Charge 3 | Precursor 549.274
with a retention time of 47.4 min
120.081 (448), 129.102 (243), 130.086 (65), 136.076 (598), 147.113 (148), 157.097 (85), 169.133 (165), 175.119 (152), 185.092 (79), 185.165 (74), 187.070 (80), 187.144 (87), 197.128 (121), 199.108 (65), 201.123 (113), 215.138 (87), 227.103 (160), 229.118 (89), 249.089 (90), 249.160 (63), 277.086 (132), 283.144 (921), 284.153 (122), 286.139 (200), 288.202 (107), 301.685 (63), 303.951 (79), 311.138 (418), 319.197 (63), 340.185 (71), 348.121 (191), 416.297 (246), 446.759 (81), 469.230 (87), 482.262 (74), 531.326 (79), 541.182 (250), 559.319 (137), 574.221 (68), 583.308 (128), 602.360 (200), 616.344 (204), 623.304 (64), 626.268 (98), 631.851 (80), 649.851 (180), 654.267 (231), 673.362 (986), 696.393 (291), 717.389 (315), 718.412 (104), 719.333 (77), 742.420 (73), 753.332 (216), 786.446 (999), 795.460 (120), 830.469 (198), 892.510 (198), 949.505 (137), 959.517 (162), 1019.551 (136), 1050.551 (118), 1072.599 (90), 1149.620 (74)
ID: M[Oxidation]EAPEIELDADLRK
Match confidence: very high
Also possible: -
Mods: oxidation on M1
Molecular formula: C69H116N18O26S
Calculated mass: 1644.8029 Da
Matched intensity: 21%
Cleavages seen: 10 of 13
Order not fixed by the main ion series: M1-E2, P4-E5, L12-R13
Annotation: y6+ (717.389) | y3+ (416.297) | y1-H2O+ (129.102) | y5+ (602.360) | y7+ (830.469) | b3+ (348.121) | y11++ (649.851) | y8+ (959.517) | y1+ (147.113) | b2+ (277.086) | a2+ (249.089) | y9+ (1072.599) | y4+ (531.326) | b5+ (574.221) | y1-NH3+ (130.086) | b6-CH4SO+ (623.304) | y5++ (301.685)
Another precursor seems to contribute: C[Carbamidomethyl]NEHLVPVLTYTAK, charge 3, m/z 548.95; its peaks: y3+ (319.197) | y4+ (482.262) | b4+ (541.182) | y5+ (583.308) | b5+ (654.267) | y6+ (696.393) | b6+ (753.332) | y7+ (795.460) | y8+ (892.510)

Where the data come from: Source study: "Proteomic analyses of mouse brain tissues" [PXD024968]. The material is from Mus musculus. Protein digestion was performed with trypsin. Which instrument and fragmentation? Q Exactive HF and HCD.